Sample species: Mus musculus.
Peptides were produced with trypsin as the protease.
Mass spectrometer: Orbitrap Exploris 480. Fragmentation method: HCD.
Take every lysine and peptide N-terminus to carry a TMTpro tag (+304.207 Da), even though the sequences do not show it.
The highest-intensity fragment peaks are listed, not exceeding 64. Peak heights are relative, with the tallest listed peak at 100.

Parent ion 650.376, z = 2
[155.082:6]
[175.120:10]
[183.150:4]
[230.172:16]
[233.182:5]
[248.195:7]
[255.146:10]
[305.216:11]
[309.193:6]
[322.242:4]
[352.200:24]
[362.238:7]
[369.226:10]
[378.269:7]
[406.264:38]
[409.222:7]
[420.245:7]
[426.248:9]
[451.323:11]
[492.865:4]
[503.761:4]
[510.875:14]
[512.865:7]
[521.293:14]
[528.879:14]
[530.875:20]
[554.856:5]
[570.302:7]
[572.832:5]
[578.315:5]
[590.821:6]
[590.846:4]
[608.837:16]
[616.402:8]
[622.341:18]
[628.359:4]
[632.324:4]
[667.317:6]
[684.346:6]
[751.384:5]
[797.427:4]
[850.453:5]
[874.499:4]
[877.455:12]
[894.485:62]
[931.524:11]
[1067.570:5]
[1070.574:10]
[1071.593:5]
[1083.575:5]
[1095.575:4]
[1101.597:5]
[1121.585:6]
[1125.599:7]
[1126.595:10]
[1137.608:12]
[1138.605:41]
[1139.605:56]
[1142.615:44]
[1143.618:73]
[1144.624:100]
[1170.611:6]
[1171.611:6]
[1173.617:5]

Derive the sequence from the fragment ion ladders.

At charge 2+, a precursor m/z of 650.376 gives a neutral mass of 1298.737 Da.

y series, read from the C-terminus, beginning at water plus a proton (19.018):
y1 175.120: +156.102 = R
y3 369.226: +194.106 = a gap consistent with P + P
y4 426.248: +57.022 = G
y6 570.302: +144.054 = possibly G + S
y7 684.346: +114.044 = N
y8 797.427: +113.081 = L/I
y9 894.485: +97.058 = P
Final y -> MH+: 405.26 = T with the terminal +304.21

Beginning at a proton (1.007), read the b ions from the N-terminus:
b1 406.264: +405.257 = T with the terminal +304.21
b3 616.402: +210.138 = possibly L/I + P
b? 874.499: +258.097 = a gap consistent with E + E
b? 931.524: +57.025 = G
From the final b ion to the whole peptide (MH+ minus water): 350.21 = a gap (residues unknown)

These steps get as far as TPLN{144.054}G{194.106}R, leaving the gaps open. Each L may be isoleucine.

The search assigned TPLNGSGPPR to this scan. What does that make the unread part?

GS weighs 144.053, for the gap of 144.054.
PP weighs 194.106, for the gap of 194.106.
Calculated mass 1298.727 Da; observed 1298.737 Da.

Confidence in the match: 0.99
Interpreted peaks:
894.485 → y9
406.264 → b1
352.200 → y3-NH3
877.455 → y9-NH3
931.524 → b7
305.216 → whole tag
255.146 → y2-NH3
369.226 → y3
175.120 → y1
426.248 → y4
616.402 → b3
570.302 → y6
409.222 → y4-NH3
378.269 → a1
667.317 → y7-NH3
684.346 → y7
797.427 → y8
874.499 → b6